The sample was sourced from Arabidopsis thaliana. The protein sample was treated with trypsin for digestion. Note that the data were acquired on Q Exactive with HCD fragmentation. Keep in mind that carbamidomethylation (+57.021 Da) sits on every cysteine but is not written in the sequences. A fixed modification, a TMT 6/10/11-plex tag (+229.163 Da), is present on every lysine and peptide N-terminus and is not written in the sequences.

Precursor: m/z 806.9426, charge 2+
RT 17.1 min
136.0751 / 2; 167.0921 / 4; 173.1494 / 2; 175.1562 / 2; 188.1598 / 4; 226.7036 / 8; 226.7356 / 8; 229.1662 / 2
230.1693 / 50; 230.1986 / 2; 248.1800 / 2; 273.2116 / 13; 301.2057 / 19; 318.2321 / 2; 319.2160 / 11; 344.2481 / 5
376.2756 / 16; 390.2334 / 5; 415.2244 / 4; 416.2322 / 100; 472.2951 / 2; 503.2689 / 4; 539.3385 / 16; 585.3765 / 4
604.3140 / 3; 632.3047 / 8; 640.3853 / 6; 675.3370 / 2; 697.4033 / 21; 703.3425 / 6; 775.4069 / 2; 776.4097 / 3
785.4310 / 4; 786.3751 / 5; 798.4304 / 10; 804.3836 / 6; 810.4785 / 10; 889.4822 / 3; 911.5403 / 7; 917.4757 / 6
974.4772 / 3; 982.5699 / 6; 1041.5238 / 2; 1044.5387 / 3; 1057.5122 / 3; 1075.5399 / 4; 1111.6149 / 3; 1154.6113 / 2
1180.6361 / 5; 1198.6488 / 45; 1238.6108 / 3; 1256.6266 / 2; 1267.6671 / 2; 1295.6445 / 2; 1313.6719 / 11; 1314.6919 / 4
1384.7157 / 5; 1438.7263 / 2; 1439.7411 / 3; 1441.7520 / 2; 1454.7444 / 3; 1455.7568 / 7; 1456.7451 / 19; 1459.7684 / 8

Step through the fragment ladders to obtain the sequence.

Since the precursor at m/z 806.9426 has charge 2+, its neutral mass is 1611.871 Da.

y series read C-terminus first; origin at water plus a proton (19.018):
y1 376.2756: +357.2578 = K(+229.16)
y2 539.3385: +163.0629 = Y
y3 640.3853: +101.0468 = T
y4 697.4033: +57.0180 = G
y5 810.4785: +113.0752 = L/I
y6 911.5403: +101.0618 = T
y7 982.5699: +71.0296 = A
y8 1111.6149: +129.0450 = E
y9 1198.6488: +87.0339 = S
The whole peptide (MH+) lies 414.23 above the last y ion, matching a gap, perhaps A + N, or G + Q, after taking off the terminal +229.16

From these steps alone: {414.23}SEATLGTYK. Each L may be isoleucine.

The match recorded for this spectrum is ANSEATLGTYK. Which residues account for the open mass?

Gap 414.23 -> (+229.16)-AN (414.243)
The peptide's calculated mass is 1611.887 Da.

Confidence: 90%
Ions assigned: y1 = 376.2756 | y2 = 539.3385 | y3 = 640.3853 | y4 = 697.4033 | y5 = 810.4785 | y6 = 911.5403 | y7 = 982.5699 | y8 = 1111.6149 | y9 = 1198.6488 | b1 = 301.2057 | y9-H2O = 1180.6361 | y10-NH3 = 1295.6445 | b6-NH3 = 786.3751 | a1 = 273.2116 | parent-NH3++ = 798.4304 | imm(Y) = 136.0751 | intact tag = 230.1693